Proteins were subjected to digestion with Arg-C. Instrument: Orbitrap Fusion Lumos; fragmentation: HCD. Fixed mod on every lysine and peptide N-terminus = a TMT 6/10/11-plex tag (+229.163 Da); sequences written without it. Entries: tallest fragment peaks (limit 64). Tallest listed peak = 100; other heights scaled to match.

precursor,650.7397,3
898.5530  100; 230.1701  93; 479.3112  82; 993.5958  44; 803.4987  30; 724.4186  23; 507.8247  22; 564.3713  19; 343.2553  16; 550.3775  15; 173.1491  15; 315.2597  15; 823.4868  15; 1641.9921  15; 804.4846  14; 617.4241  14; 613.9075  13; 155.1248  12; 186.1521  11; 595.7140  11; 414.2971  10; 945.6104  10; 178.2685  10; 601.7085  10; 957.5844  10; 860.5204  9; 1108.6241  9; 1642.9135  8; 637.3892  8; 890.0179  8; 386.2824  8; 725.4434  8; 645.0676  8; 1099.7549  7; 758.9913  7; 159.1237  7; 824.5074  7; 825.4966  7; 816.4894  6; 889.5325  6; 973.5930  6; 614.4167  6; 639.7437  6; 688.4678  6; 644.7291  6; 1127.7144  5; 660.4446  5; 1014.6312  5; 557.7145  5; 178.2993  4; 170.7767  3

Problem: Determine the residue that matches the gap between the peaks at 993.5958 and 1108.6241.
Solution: That is a gap of 115.0283, so it matches aspartate (D) (residue mass 115.0269).

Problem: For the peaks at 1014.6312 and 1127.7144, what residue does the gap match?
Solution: gap=113.0832; residue=leucine or isoleucine (L/I); residue mass=113.0841

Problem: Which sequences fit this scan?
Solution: LAKADGIVSKNF
Confidence: confident

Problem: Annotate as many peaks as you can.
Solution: 230.1701 (cleaved tag) | 315.2597 (a1) | 343.2553 (b1) | 386.2824 (b3++) | 414.2971 (b2) | 479.3112 (b5++) | 507.8247 (b6++) | 564.3713 (b7++) | 613.9075 (b8++) | 637.3892 (y3) | 644.7291 (p-H2O+++) | 645.0676 (p-NH3+++) | 724.4186 (y4) | 804.4846 (y11++) | 823.4868 (y5) | 993.5958 (y7) | 1014.6312 (b6) | 1108.6241 (y8) | 1127.7144 (b7)

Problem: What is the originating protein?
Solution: Small ribosomal subunit protein eS21 (RPS21, P63220, Homo sapiens), residues 72 to 83 (shared; other genes: 2).